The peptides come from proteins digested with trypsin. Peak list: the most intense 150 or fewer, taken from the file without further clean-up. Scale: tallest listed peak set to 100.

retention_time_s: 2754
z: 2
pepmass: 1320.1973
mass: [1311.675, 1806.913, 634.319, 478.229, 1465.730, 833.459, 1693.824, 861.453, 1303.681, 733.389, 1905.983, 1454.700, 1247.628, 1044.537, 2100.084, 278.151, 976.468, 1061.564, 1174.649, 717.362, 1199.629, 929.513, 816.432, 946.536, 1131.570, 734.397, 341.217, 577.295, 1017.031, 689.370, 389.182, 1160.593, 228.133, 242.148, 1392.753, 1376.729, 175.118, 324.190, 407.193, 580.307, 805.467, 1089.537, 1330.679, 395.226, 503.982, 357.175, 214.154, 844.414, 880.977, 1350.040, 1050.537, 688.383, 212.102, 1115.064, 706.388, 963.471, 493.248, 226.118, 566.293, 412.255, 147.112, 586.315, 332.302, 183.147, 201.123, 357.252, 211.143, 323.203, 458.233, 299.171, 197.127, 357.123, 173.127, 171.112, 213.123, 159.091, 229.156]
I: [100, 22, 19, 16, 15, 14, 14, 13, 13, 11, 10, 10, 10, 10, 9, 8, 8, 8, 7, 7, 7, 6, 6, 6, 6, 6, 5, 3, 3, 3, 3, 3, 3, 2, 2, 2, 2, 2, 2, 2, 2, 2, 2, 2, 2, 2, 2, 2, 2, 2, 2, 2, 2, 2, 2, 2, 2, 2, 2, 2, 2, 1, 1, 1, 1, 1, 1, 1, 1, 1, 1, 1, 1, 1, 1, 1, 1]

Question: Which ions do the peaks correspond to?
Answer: [(147.112, "y1"), (171.112, "VA internal"), (214.154, "a2"), (228.133, "QV internal"), (242.148, "b2"), (278.151, "y2"), (299.171, "VAQ internal"), (323.203, "b3-H2O"), (324.190, "b3-NH3"), (341.217, "b3"), (357.175, "LDQ internal"), (389.182, "y3-H2O"), (395.226, "b4-NH3"), (407.193, "y3"), (412.255, "b4"), (478.229, "y4"), (577.295, "y5"), (580.307, "b6-NH3"), (634.319, "y6"), (717.362, "b7-NH3"), (733.389, "y7"), (734.397, "y7 13C"), (805.467, "a8"), (816.432, "b8-NH3"), (833.459, "b8"), (844.414, "y8-NH3"), (861.453, "y8"), (880.977, "b17-H2O++"), (929.513, "b9-NH3"), (946.536, "b9"), (976.468, "y9"), (1044.537, "b10-NH3"), (1050.537, "y20++"), (1061.564, "b10"), (1089.537, "y10"), (1160.593, "y11"), (1174.649, "b11"), (1199.629, "y23++"), (1247.628, "y12"), (1311.675, "parent-NH3++"), (1392.753, "b13"), (1465.730, "y14"), (1693.824, "y16"), (1806.913, "y17"), (1905.983, "y18"), (2100.084, "y20")]

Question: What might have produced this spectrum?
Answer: QLVAQGHVLDLFASALDQVGVAEMK
Match probability: 0.99

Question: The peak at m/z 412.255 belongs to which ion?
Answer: m/z 412.255 represents b4, namely the first 4 residues (QLVA), charge 1+.